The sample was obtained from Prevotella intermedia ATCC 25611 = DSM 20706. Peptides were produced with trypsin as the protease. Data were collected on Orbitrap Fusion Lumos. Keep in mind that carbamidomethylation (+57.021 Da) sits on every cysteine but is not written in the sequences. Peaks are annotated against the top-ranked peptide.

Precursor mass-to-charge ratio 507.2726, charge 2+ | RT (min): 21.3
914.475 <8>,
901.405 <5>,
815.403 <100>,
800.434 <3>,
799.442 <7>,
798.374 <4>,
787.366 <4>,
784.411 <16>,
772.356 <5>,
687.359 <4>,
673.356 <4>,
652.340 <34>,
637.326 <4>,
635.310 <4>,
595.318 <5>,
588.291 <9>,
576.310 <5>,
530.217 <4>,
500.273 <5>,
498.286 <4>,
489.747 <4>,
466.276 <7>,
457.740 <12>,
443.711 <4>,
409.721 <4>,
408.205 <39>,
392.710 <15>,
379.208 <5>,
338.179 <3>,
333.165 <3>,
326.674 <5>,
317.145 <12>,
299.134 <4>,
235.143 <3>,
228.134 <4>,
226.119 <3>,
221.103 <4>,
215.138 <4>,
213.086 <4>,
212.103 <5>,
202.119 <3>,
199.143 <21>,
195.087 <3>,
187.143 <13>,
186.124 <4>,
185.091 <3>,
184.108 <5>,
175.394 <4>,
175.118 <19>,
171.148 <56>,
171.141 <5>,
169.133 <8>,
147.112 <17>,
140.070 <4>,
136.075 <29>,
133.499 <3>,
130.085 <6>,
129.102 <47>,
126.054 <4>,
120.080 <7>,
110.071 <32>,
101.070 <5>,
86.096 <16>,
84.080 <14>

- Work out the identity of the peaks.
  Imm-K-NH3 = 84.080, Imm-Y = 136.075, a2 = 171.148, y1 = 175.118, b2 = 199.143, y5^2 = 326.674, y2 = 338.179, y6^2 = 408.205, y7^2 = 457.740, y3 = 466.276, y4 = 595.318, y5-NH3 = 635.310, y5 = 652.340, y6-NH3 = 798.374, y6 = 815.403, y7 = 914.475

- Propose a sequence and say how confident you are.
  VVYGEKYR (very strong, 99%)

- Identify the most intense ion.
  It is y6 at m/z 815.403: the last 6 residues (YGEKYR), charge 1+.

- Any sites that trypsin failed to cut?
  Count: 1. Location: after K6.

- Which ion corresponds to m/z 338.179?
  The ion observed at m/z 338.179 is y2. It represents the last 2 residues (YR), charge 1+.

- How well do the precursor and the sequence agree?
  Against the calculated m/z of 507.2744, the error is -3.5 ppm.